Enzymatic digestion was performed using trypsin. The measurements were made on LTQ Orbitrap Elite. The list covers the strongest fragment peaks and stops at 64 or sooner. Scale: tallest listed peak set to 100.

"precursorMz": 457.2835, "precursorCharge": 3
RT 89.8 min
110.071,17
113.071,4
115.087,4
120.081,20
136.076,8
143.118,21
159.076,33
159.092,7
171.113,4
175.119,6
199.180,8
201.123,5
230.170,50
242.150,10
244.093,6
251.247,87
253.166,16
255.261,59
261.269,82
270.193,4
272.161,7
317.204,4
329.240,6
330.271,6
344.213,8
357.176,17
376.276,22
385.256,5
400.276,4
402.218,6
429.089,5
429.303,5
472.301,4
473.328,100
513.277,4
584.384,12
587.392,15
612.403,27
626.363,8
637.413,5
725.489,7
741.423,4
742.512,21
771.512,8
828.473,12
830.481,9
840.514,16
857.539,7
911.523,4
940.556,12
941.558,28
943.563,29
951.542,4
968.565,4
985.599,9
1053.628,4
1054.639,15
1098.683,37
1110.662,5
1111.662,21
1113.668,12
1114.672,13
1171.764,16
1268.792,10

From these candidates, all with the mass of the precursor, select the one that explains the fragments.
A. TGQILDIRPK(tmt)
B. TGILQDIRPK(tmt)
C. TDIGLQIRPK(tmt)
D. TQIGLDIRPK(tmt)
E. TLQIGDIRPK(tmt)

Choose B, TGILQDIRPK(tmt). How many b and y ions does each candidate match? 7 for A, 9 for B, 5 for C, 6 for D and 6 for E.

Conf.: firm
Identified fragments: {"376.276": "y1", "473.328": "y2", "742.512": "y4", "857.539": "y5", "985.599": "y6", "1098.683": "y7", "1268.792": "y9", "159.076": "b2", "272.161": "b3", "612.403": "y3-NH3", "725.489": "y4-NH3", "840.514": "y5-NH3", "968.565": "y6-NH3", "357.176": "int. LQD", "513.277": "int. QDIR", "230.170": "whole tag"}